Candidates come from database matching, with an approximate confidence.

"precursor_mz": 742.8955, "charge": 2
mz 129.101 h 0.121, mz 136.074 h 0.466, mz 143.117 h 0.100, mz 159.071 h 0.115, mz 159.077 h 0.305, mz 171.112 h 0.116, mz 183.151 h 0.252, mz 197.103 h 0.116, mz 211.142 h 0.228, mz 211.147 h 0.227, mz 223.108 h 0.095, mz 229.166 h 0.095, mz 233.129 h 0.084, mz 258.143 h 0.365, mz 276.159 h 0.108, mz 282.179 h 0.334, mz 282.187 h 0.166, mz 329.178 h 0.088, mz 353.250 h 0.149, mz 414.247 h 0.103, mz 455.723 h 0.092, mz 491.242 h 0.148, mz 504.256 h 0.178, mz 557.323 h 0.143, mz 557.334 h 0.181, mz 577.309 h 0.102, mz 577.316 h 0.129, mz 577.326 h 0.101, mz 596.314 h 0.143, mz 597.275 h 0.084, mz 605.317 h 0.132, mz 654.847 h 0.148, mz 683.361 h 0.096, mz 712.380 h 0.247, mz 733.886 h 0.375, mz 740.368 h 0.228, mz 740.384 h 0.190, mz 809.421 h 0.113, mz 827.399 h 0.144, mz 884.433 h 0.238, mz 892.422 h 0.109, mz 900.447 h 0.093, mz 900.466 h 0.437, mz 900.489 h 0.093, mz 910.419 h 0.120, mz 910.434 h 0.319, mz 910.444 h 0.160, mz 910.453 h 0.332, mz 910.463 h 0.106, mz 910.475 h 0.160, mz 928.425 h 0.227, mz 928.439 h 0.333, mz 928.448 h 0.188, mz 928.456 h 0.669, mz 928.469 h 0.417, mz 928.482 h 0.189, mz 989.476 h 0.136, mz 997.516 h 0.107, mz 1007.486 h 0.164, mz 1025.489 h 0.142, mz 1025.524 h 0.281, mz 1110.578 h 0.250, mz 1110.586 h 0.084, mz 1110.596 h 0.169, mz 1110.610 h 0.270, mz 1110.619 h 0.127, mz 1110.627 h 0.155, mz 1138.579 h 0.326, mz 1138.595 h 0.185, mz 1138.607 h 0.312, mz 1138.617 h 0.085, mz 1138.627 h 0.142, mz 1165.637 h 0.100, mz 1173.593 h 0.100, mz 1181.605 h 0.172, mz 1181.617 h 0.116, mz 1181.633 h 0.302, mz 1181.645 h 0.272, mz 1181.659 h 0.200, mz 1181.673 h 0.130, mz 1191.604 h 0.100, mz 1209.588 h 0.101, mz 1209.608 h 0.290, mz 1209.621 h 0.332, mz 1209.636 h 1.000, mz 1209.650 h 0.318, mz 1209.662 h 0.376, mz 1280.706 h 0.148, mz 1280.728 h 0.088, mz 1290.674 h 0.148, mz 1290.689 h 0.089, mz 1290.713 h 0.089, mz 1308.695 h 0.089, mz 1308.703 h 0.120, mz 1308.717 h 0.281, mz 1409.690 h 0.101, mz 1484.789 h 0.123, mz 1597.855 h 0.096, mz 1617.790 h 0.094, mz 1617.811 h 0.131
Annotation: y3 at 276.159; y6 at 557.334; b4 at 414.247; b5 at 577.309; b6 at 740.368; b7 at 827.399; b8 at 928.456; b9 at 1025.489; b10 at 1138.595; b11 at 1209.621; b11(2+) at 605.317; b12 at 1308.695; b12(2+) at 654.847; b13(2+) at 683.361; y2-H2O at 159.077; y3-H2O at 258.143; y4-H2O at 329.178; b2-NH3 at 197.103; b8-H2O at 910.444; b8-H2O(2+) at 455.723; b9-H2O at 1007.486; b9-H2O(2+) at 504.256; b11-H2O at 1191.604; b11-H2O(2+) at 596.314; b12-H2O at 1290.689; a6 at 712.380; a8 at 900.466; a9 at 997.516; a10 at 1110.596; a11 at 1181.633; a12 at 1280.706; parent-H2O(2+) at 733.886; parent at 1484.789; internal PIA at 282.179; Imm-Y at 136.074
Candidates:
1) GRISYYSTPIAVGT (prob. 0.99)
Mods: none
Explained intensity: 37%
From protein: Complement receptor type 2 (CR2, P20023)
Organism: Homo sapiens
Neutral mass: 1483.776 Da
Residues the ladder does not order: G1-S4

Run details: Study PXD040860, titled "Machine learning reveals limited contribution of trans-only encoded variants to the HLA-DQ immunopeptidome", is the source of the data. The sample is from Homo sapiens. Sample conditions: run type: fraction series; strain: IHW09061; material: HLA-homozygous B lymphoblastoid cells; medium: RPMI with 15% fetal bovine serum and sodium pyruvate; extract: HLA-DQ-bound peptides (SPVL3 antibody affinity eluate); fraction: RP-HPLC fraction 21. The peptides went into the measurement without being digested by a protease. The spectra were recorded on TripleTOF 5600.